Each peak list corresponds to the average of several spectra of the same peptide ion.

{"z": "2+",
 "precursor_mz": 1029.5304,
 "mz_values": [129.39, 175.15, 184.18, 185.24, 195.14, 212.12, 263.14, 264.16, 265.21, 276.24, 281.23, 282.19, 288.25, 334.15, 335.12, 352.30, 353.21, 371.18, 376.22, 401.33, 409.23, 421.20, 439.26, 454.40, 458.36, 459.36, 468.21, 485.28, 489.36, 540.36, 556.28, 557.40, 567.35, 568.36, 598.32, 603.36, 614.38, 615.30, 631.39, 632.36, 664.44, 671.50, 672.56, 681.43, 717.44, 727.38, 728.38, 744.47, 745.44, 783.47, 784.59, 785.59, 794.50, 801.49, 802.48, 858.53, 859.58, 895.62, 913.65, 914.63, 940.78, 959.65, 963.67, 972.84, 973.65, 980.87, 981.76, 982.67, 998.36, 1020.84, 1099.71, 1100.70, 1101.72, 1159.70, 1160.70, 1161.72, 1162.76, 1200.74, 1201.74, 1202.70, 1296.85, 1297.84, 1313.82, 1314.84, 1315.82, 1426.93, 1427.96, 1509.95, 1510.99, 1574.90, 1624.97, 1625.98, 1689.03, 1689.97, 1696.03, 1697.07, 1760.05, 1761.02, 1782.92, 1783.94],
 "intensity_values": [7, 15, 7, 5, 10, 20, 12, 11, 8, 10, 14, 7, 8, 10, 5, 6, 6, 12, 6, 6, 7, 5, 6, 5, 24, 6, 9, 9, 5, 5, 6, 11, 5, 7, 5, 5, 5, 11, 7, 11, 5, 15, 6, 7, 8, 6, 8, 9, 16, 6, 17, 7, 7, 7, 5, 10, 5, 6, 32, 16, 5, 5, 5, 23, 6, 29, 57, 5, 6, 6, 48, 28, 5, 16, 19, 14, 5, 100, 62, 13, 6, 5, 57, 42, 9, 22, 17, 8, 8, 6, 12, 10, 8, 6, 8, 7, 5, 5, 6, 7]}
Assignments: 175.15 y1 | 184.18 a2 | 195.14 b2-NH3 | 212.12 b2 | 281.23 b3-H2O | 288.25 y2 | 352.30 b4-H2O | 401.33 y3 | 458.36 y4 | 459.36 y4+i | 468.21 b5-NH3 | 485.28 b5 | 540.36 y5-NH3 | 557.40 y5 | 614.38 b6-H2O | 615.30 b6-NH3 | 632.36 b6 | 671.50 y6 | 672.56 y6+i | 717.44 a7 | 727.38 b7-H2O | 728.38 b7-NH3 | 745.44 b7 | 784.59 y7 | 785.59 y7+i | 858.53 b8 | 859.58 b8+i | 895.62 y8-H2O | 913.65 y8 | 914.63 y8+i | 959.65 b9 | 972.84 y18²⁺ | 1099.71 y10 | 1100.70 y10+i | 1200.74 y11 | 1201.74 y11+i | 1296.85 y12-NH3 | 1297.84 y12-NH3+i | 1313.82 y12 | 1314.84 y12+i | 1426.93 y13 | 1427.96 y13+i | 1689.03 y15 | 1689.97 y15+i | 1760.05 y16 | 1761.02 y16+i
Suggested sequence: NPSADM[Oxidation]LLTADELNVGLIR
Estimated confidence: 99%
Close rivals: none
Modified residues: oxidation on M6; Matched intensity: 62%; Cleavages seen: 17 of 18

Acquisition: Organism: Zea mays. These are HCD spectra. Fragments were measured at unit resolution, so match them within 0.5 m/z.